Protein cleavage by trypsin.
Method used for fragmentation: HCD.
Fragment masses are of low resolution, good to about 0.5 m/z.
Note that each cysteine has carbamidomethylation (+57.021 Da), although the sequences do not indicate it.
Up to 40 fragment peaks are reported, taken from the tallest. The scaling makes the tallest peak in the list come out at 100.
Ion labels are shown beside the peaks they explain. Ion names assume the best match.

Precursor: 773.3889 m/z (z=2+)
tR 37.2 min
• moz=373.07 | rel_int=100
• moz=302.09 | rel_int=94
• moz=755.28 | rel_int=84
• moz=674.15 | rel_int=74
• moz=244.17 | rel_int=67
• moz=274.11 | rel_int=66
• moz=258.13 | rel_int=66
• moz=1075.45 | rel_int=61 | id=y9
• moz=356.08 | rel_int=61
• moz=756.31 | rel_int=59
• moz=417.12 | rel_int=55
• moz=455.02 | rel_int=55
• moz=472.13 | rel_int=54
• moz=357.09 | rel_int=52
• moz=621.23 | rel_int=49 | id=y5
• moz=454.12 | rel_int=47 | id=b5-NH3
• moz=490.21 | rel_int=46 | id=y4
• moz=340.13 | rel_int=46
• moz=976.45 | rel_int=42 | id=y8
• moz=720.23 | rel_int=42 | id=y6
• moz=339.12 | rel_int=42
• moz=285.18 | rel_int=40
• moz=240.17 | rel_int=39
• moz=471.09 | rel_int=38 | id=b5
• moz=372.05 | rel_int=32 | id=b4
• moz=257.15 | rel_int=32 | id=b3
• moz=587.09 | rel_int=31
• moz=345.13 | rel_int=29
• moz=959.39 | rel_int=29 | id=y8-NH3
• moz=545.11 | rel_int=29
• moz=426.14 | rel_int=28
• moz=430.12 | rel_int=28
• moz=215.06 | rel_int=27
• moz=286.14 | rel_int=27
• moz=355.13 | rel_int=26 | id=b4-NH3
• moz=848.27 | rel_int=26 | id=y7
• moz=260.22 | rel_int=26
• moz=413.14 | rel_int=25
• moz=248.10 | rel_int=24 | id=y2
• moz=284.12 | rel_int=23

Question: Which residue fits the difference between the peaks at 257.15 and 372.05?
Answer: Taking the difference yields 114.90, in agreement with aspartate (D), residue mass 115.03.

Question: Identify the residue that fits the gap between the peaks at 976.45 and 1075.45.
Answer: It works out to 99.00, which fits valine (V) (residue mass 99.07).

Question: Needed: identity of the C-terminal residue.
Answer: Residue: lysine (K).

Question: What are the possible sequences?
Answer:
#1 GQADVVQQVMNQTK: 99%